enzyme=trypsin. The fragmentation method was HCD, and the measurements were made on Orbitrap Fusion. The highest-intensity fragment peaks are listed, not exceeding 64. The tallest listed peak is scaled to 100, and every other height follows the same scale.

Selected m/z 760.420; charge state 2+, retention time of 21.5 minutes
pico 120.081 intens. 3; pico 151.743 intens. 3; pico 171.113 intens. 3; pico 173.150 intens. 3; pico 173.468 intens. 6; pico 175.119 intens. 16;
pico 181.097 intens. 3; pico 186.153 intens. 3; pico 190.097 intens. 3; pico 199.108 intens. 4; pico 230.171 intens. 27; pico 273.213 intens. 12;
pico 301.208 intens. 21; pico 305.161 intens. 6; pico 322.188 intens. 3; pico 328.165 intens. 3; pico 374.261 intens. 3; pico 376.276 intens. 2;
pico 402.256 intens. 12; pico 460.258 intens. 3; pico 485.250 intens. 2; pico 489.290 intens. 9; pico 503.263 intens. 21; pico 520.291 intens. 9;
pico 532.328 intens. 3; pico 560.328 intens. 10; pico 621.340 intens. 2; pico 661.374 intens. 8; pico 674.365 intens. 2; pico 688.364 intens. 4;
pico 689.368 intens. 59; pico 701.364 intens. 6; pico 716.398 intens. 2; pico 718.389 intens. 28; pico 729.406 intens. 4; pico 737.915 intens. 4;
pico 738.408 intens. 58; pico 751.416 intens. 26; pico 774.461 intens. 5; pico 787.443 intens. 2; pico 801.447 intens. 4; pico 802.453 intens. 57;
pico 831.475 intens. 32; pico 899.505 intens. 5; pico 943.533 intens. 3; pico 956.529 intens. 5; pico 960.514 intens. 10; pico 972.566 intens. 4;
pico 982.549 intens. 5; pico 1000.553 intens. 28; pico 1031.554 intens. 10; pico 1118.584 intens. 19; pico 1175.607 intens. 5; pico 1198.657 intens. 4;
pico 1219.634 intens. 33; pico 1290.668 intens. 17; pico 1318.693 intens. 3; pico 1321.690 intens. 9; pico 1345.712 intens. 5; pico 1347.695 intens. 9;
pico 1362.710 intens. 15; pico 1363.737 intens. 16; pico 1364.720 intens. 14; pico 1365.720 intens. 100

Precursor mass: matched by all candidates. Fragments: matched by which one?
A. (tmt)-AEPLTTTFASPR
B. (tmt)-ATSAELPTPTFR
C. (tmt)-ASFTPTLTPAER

The peptide is (tmt)-ATSAELPTPTFR (B).

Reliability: 0.99
Fragment annotation:
y1: 175.12
y2: 322.19
y4: 520.29
y5: 621.34
y6: 718.39
y7: 831.48
y8: 960.51
y9: 1031.55
y10: 1118.58
y11: 1219.63
b1: 301.21
b2: 402.26
b3: 489.29
b4: 560.33
b5: 689.37
b6: 802.45
b7: 899.51
b8: 1000.55
b10: 1198.66
b11: 1345.71
y2-NH3: 305.16
y4-NH3: 503.26
y6-NH3: 701.36
b8-H2O: 982.55
a1: 273.21
a2: 374.26
a4: 532.33
a5: 661.37
a6: 774.46
prec-H2O(2+): 751.42
int. PT-CO: 171.11
int. PT-H2O: 181.10
int. PT: 199.11
F immonium: 120.08
cleaved tag: 230.17